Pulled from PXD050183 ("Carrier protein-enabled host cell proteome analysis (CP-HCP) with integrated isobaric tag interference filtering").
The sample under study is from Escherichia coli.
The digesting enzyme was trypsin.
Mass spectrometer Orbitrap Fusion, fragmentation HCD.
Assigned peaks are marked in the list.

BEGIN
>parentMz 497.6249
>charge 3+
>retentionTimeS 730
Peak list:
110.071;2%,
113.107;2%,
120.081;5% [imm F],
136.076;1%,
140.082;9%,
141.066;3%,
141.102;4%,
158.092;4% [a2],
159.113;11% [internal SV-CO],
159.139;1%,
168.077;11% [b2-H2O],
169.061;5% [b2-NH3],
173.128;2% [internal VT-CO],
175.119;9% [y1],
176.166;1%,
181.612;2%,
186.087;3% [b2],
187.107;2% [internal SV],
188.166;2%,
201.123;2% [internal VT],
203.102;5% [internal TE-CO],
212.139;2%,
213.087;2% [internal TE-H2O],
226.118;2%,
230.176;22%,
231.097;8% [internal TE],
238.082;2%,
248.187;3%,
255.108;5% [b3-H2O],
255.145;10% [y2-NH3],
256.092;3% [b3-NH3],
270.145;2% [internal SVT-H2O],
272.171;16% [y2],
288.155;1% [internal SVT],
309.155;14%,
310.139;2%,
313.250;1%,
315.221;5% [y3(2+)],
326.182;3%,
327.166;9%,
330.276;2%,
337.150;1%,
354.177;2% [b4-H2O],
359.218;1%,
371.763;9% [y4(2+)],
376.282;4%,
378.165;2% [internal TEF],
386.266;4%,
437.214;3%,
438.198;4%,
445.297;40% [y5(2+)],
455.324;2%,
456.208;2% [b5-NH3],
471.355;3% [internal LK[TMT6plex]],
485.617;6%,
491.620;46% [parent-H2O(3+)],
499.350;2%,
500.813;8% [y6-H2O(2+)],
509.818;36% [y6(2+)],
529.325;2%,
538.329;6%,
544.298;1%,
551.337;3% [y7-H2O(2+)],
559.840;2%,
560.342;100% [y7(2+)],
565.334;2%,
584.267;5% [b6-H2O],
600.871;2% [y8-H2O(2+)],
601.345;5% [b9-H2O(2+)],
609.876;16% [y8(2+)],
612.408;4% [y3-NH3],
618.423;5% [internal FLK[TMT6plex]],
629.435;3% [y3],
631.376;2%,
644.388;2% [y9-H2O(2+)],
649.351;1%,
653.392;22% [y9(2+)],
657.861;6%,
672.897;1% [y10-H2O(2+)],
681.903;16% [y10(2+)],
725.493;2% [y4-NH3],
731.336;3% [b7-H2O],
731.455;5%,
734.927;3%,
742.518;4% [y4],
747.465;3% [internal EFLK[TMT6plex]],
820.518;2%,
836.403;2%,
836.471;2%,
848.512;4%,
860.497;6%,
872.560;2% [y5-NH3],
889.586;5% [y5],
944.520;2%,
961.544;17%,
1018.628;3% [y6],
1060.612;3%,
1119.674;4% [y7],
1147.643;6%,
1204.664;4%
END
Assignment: QGSVTEFLK[TMT6plex]PR [0.99]
Precursor mass error: +4.9 ppm
Share of listed intensity explained: 71%
Bond coverage: 10 of 10
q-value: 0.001
Protein match: DNA-directed RNA polymerase subunit alpha (rpoA, P0A7Z6)
Residues: 2-12
Organism: Escherichia coli
Neutral mass: 1489.853 Da